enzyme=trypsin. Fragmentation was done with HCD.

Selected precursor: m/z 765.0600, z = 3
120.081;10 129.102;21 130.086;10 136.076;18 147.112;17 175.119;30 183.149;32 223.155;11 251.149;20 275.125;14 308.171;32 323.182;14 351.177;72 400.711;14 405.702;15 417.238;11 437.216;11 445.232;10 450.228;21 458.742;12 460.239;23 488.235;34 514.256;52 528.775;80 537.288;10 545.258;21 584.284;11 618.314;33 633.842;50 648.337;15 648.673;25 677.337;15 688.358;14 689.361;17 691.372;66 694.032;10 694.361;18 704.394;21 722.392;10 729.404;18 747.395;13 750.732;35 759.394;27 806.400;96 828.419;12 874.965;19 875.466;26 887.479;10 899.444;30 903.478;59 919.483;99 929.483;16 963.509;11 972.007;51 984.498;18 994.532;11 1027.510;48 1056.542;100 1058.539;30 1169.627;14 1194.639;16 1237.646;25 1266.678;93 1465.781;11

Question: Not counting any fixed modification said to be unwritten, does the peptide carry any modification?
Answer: Yes, it carries carbamylation on the N-terminus.

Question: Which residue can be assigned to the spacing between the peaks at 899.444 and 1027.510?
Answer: Gap 128.066: glutamine (Q), residue mass 128.059.

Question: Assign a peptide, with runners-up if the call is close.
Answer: (+43.01)-GIHHGPSVAQPIHLDSTQLSR [almost certain, 99%]

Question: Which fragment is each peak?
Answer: 1056.54 y9, 919.48 y8, 806.40 y7, 1266.68 y11, 528.78 y9++, 351.18 b3, 691.37 y6, 903.48 y17++, 514.26 b10++, 972.01 y18++, 633.84 y11++, 1027.51 b10, 488.24 b4, 175.12 y1, 899.44 b9, 759.39 precursor-NH3+++, 875.47 y16++ M+1, 648.67 y18+++ M+1, 1237.65 b12, 460.24 a4, 545.26 b5, 450.23 b9++, 251.15 IH internal, 874.97 y16++, 689.36 y12-NH3++, 648.34 y18+++, 405.70 b8-H2O++, 1169.63 y10, 323.18 a3, 275.13 HH internal, 1465.78 y13, 223.16 IH-CO internal, 445.23 IHHG internal